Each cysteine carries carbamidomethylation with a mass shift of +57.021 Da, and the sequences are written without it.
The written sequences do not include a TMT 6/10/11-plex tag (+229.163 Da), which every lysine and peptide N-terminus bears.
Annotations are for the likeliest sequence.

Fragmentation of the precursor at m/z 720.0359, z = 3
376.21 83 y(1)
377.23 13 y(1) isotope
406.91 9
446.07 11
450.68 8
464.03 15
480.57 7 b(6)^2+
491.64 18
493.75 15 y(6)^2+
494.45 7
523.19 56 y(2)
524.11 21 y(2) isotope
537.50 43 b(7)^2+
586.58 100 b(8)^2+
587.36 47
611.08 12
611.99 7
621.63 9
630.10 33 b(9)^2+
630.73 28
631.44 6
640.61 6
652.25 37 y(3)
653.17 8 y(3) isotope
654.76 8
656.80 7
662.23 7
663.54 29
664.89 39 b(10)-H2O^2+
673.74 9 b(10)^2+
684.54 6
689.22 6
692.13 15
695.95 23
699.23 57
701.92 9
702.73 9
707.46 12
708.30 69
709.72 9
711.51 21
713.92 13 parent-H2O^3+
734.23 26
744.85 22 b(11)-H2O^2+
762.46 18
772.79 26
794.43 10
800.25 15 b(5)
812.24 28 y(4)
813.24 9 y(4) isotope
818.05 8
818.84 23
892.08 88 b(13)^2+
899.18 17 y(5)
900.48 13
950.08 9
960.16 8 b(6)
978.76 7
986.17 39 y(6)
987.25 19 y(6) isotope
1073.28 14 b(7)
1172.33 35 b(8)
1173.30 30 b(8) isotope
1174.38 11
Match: QDVDLCLVSSCEFK
Reliability: 99%
Close rivals: -
Formula: C87[13C]8H154N20[15N]2O30S2
Calculated mass: 2157.0852 Da
Precursor error: +0.3 ppm
Explained intensity: 56%
Bonds covered: 9 of 13
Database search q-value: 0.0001
Source protein: Microtubule-associated protein 1B (Map1b, P14873)
Location: 2074-2087
Protein's organism: Mus musculus
Observed mass: 2157.086 Da
Order not shown by the fragments: Q1-L5

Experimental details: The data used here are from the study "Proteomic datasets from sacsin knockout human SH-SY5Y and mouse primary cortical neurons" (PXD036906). The sample under study is from Mus musculus. Proteolytic enzyme: trypsin. Fragment ions were generated by CID. Fragment masses are of low resolution, good to about 0.5 m/z.